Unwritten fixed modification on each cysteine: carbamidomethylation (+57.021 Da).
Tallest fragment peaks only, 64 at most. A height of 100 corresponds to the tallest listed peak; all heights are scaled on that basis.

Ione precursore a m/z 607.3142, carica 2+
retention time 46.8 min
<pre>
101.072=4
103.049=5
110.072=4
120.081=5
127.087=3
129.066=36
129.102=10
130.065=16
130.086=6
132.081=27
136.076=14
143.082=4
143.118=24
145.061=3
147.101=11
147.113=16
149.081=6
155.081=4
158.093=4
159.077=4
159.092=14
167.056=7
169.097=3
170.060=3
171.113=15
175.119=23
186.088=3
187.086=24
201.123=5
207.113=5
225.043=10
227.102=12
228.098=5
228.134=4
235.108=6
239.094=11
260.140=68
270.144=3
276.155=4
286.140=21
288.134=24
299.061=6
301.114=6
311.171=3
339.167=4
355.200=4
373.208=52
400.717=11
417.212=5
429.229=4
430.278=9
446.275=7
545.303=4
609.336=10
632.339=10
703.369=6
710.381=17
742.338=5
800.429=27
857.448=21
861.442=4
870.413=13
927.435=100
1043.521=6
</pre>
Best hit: GLDAGPASDAALR
Probability correct: 0.99
Modified residues: none; Molecular formula: C50H84N16O19; Calculated mass: 1212.6099 Da; Precursor mass error: +3.3 ppm; Matched intensity: 23%; From protein: Uncharacterized protein (CHLRE_03g143827v5, A0A2K3DV21); Position in protein: 1535-1547; Order taken from the database: G1-L2, A10-L12
Matched peaks:
143.118,a2
158.093,y1-NH3
171.113,b2
175.119,y1
286.140,b3
339.167,b4-H2O
400.717,y8²⁺
429.229,y9²⁺
430.278,y4
545.303,y5
632.339,y6
703.369,y7
800.429,y8
857.448,y9
1043.521,y11
Likely co-fragmented peptide: TWGCTYTAVR (2+, m/z 607.79): b2 288.134, y4 446.275, y5 609.336, y6 710.381, y7 870.413, y8 927.435

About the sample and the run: Sample origin: Chlamydomonas reinhardtii. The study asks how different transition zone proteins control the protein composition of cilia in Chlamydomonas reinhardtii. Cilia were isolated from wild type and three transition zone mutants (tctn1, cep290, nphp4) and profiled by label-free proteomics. Cilia isolated by pH shock deciliation and sucrose gradient; RIPA lysis, acetone precipitation, reduction/alkylation, trypsin digestion in SDC; nano-LC C18 (EASY-nLC1200) on Q Exactive HF-X, DDA top 20 HCD; label-free quantification. Conditions of this sample: strain: 21gr (CC-1690, mt+); genotype: wild type; material: cilia. Peptides were produced with trypsin as the protease. Peptide fragmentation: HCD.